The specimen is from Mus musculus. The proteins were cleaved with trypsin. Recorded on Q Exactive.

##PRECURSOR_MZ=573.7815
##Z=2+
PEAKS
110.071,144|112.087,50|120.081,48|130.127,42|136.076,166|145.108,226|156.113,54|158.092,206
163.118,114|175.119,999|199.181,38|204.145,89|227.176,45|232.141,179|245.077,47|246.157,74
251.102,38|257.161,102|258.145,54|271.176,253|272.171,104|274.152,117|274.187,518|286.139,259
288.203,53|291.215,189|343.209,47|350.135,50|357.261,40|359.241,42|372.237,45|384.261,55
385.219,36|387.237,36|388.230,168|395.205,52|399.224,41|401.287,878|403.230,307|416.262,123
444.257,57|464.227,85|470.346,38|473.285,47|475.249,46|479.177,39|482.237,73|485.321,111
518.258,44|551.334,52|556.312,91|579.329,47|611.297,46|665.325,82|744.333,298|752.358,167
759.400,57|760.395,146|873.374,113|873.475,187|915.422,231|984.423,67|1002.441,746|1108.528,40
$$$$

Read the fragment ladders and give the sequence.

The precursor is at m/z 573.7815, its charge is 2+, and its neutral mass is 1145.548 Da.

Beginning at water plus a proton (19.018), read the y ions from the C-terminus:
y1 175.119: +156.101 = R
y2 274.187: +99.068 = V
y3 403.230: +129.043 = E
y4 518.258: +115.028 = D
y5 665.325: +147.067 = F
y6 752.358: +87.033 = S
y7 915.422: +163.064 = Y
Taking the last y ion from MH+ leaves 231.13 = S with the terminal +144.10

b ions: N-terminus first, starting mass one proton (1.007):
b1 232.141: +231.134 = S with the terminal +144.10
b2 395.205: +163.064 = Y
b3 482.237: +87.032 = S
b5 744.333: +262.096 = a gap, perhaps D + F, or M + M
b6 873.374: +129.041 = E
MH+ less water exceeds the last b ion by 255.17, corresponding to a gap, perhaps R + V

Match = [iTRAQ4plex]-SYSFDEVR, mass (calc.) = 1145.547 Da.

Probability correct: 99%
Assigned peaks: [(175.119, "y1 +R"), (274.187, "y2 +V"), (403.230, "y3 +E"), (518.258, "y4 +D"), (665.325, "y5 +F"), (752.358, "y6 +S"), (915.422, "y7 +Y"), (232.141, "b1 +[iTRAQ4plex]-S"), (395.205, "b2 +Y"), (482.237, "b3 +S"), (744.333, "b5 +FD"), (873.374, "b6 +E"), (158.092, "y1-NH3"), (257.161, "y2-NH3"), (385.219, "y3-H2O"), (464.227, "b3-H2O"), (611.297, "b4-H2O"), (204.145, "a1"), (245.077, "internal DE"), (251.102, "internal YS"), (350.135, "internal SFD"), (479.177, "internal SFDE"), (112.087, "R-NH3 immonium"), (120.081, "F immonium"), (136.076, "Y immonium"), (145.108, "tag ion")]